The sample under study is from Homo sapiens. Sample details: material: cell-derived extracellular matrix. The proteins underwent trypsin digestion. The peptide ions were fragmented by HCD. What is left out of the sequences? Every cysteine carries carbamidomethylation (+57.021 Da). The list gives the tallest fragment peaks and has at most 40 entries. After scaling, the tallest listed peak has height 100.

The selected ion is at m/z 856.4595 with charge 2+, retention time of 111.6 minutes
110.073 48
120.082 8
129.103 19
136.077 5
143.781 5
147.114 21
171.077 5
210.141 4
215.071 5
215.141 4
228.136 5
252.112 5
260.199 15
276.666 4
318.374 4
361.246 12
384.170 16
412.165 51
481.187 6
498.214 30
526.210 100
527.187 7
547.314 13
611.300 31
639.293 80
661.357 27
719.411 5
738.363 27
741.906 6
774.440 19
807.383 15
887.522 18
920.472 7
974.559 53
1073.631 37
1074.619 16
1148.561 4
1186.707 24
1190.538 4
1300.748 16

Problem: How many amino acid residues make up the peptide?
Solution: Residue count: 15.

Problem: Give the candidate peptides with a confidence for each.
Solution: (-17.03)-QYHNLVSIINGETLK
Estimated probability: 99%

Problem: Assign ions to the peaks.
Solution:
110.07,H immonium
129.10,y1-H2O+
136.08,Y immonium
147.11,y1+
215.14,TL internal
228.14,NL internal
252.11,HN internal
260.20,y2+
361.25,y3+
384.17,a3+
412.17,b3+
498.21,a4+
526.21,b4+
547.31,y5+
611.30,a5+
639.29,b5+
661.36,y6+
719.41,y13++
738.36,b6+
774.44,y7+
807.38,b7-H2O+
887.52,y8+
920.47,b8-H2O+
974.56,y9+
1073.63,y10+
1186.71,y11+
1300.75,y12+